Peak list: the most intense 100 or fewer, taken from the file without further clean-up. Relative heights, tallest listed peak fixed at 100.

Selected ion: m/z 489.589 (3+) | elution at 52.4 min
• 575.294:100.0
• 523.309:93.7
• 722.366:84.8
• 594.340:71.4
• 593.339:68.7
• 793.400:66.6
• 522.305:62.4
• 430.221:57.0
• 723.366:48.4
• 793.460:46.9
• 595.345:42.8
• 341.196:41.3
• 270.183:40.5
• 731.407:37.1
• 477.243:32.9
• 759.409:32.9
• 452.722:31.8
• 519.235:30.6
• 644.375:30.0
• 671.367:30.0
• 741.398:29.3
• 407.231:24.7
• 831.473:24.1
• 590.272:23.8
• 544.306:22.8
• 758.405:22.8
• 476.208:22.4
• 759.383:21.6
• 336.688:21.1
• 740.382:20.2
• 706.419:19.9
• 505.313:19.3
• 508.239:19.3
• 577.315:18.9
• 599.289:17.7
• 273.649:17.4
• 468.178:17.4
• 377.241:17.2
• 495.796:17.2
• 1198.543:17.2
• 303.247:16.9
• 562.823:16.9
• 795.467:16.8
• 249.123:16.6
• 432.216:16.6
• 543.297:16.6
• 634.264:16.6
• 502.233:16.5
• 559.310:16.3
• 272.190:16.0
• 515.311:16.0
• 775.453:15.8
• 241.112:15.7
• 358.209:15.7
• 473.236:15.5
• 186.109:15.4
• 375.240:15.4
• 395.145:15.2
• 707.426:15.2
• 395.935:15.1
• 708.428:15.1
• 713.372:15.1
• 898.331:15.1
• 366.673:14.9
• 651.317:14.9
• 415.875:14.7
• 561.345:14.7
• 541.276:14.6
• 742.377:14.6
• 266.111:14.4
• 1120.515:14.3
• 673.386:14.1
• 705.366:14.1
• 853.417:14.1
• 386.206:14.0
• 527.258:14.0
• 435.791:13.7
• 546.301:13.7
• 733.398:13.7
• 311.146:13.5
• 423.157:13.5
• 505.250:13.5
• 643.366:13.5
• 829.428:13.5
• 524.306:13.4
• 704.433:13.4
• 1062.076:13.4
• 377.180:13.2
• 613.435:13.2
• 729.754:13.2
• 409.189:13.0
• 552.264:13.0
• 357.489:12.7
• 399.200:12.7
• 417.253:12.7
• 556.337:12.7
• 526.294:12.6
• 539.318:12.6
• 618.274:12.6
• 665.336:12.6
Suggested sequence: [+57.0215]-VLFEQAFSFHGK
P(correct): 70%
Other possibilities: none in contention
Neutral mass: 1465.745 Da
Labelled peaks: 270.183: b2, 341.196: y3, 417.253: b3, 452.722: y8-NH3(2+), 546.301: b4, 575.294: y5, 590.272: y10-H2O(2+), 599.289: y10(2+), 722.366: y6, 723.366: y6 13C, 793.400: y7

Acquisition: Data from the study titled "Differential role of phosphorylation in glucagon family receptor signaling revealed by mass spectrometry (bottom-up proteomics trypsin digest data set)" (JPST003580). The sample is from Homo sapiens. Conditions of this sample: strain: FreeStyle 293-F; material: cells; treatment: glucagon (1-29); dose: 1 µM; time: 10 min. Digestion: trypsin.